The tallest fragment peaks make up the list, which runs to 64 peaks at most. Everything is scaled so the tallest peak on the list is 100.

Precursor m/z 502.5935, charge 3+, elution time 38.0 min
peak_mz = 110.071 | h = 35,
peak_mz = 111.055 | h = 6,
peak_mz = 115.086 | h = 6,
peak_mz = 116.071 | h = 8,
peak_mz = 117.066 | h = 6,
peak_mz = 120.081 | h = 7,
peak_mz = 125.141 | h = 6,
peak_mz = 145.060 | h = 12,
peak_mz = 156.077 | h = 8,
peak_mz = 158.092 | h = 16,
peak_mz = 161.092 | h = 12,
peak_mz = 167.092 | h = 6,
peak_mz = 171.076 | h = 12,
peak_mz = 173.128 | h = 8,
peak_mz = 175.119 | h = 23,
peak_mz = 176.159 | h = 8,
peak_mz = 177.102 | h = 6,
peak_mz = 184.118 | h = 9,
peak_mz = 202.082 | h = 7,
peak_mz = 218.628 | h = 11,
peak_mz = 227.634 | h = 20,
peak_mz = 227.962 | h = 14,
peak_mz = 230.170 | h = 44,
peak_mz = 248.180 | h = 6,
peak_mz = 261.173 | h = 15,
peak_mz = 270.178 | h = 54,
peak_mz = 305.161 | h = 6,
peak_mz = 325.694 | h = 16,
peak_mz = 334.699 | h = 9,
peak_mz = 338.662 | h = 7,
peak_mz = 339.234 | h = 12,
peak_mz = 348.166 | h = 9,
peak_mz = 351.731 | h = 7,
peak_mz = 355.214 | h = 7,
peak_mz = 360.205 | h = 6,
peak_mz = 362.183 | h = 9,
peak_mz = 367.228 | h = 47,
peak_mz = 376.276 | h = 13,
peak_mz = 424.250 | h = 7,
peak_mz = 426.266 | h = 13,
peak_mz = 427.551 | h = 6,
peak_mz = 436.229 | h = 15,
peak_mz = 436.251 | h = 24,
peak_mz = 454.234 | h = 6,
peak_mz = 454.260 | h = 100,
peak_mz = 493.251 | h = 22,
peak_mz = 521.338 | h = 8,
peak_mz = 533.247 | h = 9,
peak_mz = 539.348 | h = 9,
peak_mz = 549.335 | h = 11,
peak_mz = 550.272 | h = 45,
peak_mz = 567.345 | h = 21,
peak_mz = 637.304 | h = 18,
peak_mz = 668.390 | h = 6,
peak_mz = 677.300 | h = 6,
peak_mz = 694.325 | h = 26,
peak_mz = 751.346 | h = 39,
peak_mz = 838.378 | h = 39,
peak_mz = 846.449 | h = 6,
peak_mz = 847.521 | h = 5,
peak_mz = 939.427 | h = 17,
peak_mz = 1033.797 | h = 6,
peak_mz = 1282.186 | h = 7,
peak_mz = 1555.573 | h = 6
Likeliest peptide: [TMT6plex]-HSITSGGSGGGGFR (99%)
Calculated mass: 1504.7585 Da | Bonds covered: 11 of 13 | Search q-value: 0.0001 | Protein: RNA-binding protein Rsf1 (Rsf1, Q24491)
Ion assignments: 454.26 b2 | 367.23 b1 | 550.27 y6 | 230.17 intact tag | 838.38 y10 | 751.35 y9 | 110.07 imm(H) | 694.33 y8 | 436.25 b2-H2O | 175.12 y1 | 493.25 y5 | 567.35 b3 | 227.63 b2 2+ | 637.30 y7 | 939.43 y11 | 325.69 b4-H2O 2+ | 158.09 y1-NH3 | 436.23 y4 | 426.27 a2 | 339.23 a1 | 145.06 int SG | 549.34 b3-H2O | 218.63 b2-H2O 2+ | 533.25 y6-NH3 | 334.70 b4 2+ | 362.18 y3-NH3 | 184.12 b1 2+ | 539.35 a3 | 120.08 imm(F) | 338.66 y8-H2O 2+ | 202.08 int SGG | 668.39 b4 | 677.30 y8-NH3 | 117.07 int SG-CO | 305.16 y2-NH3

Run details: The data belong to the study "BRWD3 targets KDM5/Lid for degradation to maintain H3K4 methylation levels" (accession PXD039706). Sampled organism(s): Drosophila melanogaster. Enzyme used for proteolysis: trypsin. How were the spectra acquired? On Orbitrap Fusion, using HCD.